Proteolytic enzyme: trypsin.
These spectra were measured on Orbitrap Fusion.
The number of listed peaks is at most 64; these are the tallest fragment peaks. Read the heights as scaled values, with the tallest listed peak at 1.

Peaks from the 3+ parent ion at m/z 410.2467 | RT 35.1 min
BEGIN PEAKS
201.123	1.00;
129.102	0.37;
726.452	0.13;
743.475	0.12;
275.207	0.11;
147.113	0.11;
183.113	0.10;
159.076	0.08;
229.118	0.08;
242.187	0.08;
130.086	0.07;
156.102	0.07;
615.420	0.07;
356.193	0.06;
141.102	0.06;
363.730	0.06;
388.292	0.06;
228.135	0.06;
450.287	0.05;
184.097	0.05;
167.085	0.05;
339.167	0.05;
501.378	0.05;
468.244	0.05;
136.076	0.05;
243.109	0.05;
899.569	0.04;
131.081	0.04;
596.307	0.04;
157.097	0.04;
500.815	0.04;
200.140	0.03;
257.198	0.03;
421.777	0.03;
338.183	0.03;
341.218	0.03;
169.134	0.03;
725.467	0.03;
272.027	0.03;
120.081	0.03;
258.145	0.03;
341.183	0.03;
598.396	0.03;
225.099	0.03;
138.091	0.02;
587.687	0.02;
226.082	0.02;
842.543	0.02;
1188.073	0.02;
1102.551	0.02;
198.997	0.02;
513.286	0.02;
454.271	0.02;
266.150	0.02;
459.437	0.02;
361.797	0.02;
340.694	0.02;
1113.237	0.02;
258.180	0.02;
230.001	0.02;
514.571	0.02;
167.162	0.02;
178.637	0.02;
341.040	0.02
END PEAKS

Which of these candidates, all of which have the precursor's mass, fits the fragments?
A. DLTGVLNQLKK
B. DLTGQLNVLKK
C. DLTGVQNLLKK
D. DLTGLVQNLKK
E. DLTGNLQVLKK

It's C: DLTGVQNLLKK.

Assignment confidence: near certain
Identified fragments:
129.102: y1-H2O
130.086: y1-NH3
131.081: int. TG-CO
147.113: y1
157.097: int. GV
159.076: int. TG
200.140: int. VQ-CO
201.123: a2
228.135: int. VQ
229.118: b2
242.187: int. LK
243.109: int. QN
257.198: y2-H2O
258.145: int. TGV
258.180: y2-NH3
275.207: y2
341.218: int. NLL
356.193: int. QNL
363.730: y6-NH3^2
388.292: y3
421.777: y7^2
450.287: y8^2
468.244: b5-H2O
500.815: y9^2
501.378: y4
596.307: b6-H2O
598.396: y5-NH3
615.420: y5
726.452: y6-NH3
743.475: y6
842.543: y7
899.569: y8